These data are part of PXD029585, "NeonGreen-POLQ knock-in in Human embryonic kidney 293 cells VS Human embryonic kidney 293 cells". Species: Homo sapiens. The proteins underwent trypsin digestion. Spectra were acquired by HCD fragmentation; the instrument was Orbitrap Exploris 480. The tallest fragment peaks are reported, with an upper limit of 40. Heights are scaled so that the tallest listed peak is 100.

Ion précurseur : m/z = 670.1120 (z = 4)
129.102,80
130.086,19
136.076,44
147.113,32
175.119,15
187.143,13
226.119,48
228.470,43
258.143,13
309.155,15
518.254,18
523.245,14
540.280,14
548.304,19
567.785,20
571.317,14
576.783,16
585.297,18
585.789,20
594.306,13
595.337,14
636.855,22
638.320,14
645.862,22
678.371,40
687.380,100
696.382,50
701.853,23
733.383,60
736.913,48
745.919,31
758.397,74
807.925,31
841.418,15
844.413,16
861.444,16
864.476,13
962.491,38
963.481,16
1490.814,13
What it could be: {"ITTSHPRVPSLTTVPQTQGQTTAQK": "very likely, 90%"}
Modifications: none; Calculated monoisotopic mass: 2676.4195 Da; Intensity explained: 62%; Cleavages seen: 10 of 24; Organism: Homo sapiens; Stretches of unproven order: I1-H5, P6-L11, P15-Q16, G19-Q20, T21-Q24
Fragment assignments:
129.102 → y(1)-H2O
130.086 → y(1)-NH3
147.113 → y(1)
187.143 → a(2)
226.119 → internal PQ
258.143 → y(2)-NH3
540.280 → b(5)
548.304 → y(5)
585.297 → y(11)-H2O²⁺
585.789 → y(11)-NH3²⁺
594.306 → y(11)²⁺
595.337 → b(11)²⁺
636.855 → b(12)-H2O²⁺
645.862 → b(12)²⁺
687.380 → b(13)-H2O²⁺
696.382 → b(13)²⁺
733.383 → y(7)
736.913 → b(14)-H2O²⁺
745.919 → b(14)²⁺
844.413 → y(8)-NH3
861.444 → y(8)
962.491 → y(9)